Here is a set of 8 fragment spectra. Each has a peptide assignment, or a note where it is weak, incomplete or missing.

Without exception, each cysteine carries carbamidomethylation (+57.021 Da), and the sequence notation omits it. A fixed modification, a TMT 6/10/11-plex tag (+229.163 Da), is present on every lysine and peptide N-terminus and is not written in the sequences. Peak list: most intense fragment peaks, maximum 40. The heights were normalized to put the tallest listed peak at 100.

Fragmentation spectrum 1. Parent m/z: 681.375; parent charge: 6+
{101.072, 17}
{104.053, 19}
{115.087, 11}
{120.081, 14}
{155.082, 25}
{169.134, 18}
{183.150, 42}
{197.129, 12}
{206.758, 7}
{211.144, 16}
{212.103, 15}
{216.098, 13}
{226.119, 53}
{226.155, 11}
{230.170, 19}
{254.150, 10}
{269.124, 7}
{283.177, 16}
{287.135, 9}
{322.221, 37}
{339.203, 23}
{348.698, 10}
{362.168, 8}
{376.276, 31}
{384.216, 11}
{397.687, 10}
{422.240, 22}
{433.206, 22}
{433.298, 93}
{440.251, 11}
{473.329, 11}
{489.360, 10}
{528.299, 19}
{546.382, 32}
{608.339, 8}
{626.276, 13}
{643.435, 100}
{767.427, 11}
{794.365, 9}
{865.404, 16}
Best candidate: no confident match

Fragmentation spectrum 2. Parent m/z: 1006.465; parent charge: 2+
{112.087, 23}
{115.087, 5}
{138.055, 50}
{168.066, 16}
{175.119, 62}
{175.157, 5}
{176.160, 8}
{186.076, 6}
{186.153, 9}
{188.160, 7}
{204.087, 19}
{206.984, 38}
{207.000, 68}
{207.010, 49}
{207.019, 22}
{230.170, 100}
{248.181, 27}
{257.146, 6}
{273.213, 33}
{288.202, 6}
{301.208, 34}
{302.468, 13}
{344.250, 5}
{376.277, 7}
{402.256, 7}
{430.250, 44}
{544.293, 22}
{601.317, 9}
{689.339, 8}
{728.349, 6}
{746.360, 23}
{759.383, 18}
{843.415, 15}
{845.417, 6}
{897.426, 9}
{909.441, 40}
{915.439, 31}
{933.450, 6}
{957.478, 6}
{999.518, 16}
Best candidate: AENGTGSS(+79.97)PRGPGCSLR
How sure: probable
Close rivals: AENGTGS(+79.97)SPRGPGCSLR (unlikely)
The peaks do not settle the modification site.
What each peak is, taking the likeliest candidate:
112.087 → immonium R-NH3
175.119 → y1
230.170 → whole tag
273.213 → a1
288.202 → y2
301.208 → b1
402.256 → a2
430.250 → b2
544.293 → b3
601.317 → b4
689.339 → y6
728.349 → y7-H2O
746.360 → y7
759.383 → b6
915.439 → b8-H3PO4
957.478 → precursor-H3PO4++
999.518 → y9

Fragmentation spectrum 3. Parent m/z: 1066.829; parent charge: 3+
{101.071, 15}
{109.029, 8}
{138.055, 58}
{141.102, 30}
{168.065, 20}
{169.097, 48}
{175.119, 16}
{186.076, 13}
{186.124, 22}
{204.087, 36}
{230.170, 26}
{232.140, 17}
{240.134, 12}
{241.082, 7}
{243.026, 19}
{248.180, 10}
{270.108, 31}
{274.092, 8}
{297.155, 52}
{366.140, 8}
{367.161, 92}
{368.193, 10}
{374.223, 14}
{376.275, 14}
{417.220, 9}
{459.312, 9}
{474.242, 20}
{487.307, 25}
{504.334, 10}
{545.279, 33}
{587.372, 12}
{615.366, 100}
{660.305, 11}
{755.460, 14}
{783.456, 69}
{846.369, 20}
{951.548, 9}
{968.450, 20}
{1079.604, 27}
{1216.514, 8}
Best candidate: no confident match

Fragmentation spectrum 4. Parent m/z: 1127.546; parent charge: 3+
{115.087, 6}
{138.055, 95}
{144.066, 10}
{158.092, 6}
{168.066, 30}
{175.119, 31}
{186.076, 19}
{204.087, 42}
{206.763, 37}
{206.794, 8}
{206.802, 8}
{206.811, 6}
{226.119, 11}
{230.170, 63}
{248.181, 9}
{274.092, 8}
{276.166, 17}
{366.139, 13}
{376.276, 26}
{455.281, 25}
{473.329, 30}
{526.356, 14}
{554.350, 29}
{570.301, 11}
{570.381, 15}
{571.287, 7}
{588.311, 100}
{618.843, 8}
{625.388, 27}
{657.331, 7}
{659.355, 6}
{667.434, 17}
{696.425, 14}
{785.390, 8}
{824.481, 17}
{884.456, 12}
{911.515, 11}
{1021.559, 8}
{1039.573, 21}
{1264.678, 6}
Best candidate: no peptide assigned

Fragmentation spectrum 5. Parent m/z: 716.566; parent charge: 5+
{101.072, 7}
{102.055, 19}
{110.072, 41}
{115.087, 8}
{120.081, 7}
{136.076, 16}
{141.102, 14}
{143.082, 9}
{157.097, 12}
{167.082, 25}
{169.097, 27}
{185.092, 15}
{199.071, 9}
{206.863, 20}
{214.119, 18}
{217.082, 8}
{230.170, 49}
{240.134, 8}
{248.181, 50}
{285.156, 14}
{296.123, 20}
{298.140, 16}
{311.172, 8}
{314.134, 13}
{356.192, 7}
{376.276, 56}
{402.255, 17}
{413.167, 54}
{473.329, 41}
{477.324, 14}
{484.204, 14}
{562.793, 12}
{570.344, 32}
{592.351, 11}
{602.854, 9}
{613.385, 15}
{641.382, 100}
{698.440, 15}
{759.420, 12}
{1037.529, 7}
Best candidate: unassigned

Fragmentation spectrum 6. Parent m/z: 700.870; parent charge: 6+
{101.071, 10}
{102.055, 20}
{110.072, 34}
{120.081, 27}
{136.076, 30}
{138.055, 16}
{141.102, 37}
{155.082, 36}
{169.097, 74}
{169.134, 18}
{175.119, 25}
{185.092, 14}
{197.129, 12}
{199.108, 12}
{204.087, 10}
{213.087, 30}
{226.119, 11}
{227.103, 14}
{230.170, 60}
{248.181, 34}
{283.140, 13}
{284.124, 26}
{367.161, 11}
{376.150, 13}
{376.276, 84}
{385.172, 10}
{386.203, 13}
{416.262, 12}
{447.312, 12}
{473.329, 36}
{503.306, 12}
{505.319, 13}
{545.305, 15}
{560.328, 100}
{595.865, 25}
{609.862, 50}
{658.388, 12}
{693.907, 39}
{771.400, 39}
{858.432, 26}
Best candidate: not identified

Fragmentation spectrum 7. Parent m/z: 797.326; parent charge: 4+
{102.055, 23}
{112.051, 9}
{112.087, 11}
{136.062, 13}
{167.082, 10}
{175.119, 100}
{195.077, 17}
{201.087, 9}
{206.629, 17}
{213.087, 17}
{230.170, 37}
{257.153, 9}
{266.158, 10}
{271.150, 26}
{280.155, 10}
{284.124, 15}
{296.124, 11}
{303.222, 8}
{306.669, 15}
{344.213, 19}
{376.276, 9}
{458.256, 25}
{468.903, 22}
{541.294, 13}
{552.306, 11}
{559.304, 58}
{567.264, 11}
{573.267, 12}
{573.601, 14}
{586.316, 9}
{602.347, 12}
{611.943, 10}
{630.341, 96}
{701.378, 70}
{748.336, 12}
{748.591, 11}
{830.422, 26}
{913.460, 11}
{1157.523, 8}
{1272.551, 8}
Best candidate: unknown

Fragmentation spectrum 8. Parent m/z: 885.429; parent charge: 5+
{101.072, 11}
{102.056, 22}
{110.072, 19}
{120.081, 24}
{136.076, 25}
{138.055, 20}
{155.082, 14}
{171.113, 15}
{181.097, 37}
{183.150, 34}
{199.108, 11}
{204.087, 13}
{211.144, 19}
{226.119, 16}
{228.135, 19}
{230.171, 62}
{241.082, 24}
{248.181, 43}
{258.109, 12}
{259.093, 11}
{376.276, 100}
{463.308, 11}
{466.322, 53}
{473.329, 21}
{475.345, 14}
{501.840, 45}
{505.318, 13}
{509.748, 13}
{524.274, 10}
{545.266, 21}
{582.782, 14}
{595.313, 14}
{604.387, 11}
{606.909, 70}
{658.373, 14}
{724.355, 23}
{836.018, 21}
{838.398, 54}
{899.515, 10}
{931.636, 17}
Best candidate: unidentified

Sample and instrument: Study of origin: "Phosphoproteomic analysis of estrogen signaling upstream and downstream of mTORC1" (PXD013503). Sample: Homo sapiens. The study examines how estrogen signaling in breast cancer cells acts upstream and downstream of mTORC1 by comparing phosphoproteomes of cells treated with estrogen alone or with estrogen plus the mTOR inhibitor rapamycin. The samples were TMT-labelled and pooled, and each run holds all conditions mixed. Spectrometer: Q Exactive.